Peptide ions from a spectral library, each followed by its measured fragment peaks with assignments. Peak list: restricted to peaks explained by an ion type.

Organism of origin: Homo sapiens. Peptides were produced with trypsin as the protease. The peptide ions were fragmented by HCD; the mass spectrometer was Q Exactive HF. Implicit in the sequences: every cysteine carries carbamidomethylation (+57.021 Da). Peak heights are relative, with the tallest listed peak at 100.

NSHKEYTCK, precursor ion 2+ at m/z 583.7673
84.081	71	Imm-K-NH3
87.056	9	a1
110.072	100	Imm-H
129.102	83	y1-H2O
130.086	35	y1-NH3
133.043	19	Imm-C(cam)
136.076	13	Imm-Y
147.113	50	y1
174.087	17	a2
202.082	8	b2
225.098	19	internal SH
262.085	9	internal TC
266.161	20	internal HK
289.132	13	y2-H2O
290.116	8	y2-NH3
307.143	53	y2
321.130	18	b3-H2O
339.141	16	b3
408.191	22	y3
467.236	8	b4
483.229	44	y7++
526.745	20	y8++
571.255	20	y4
574.761	14	precursor-H2O++
575.255	26	precursor-NH3++
579.254	8	b5-NH3
596.278	8	b5
682.286	10	y5-H2O
700.297	38	y5
828.393	35	y6
965.445	8	y7
How sure: 99%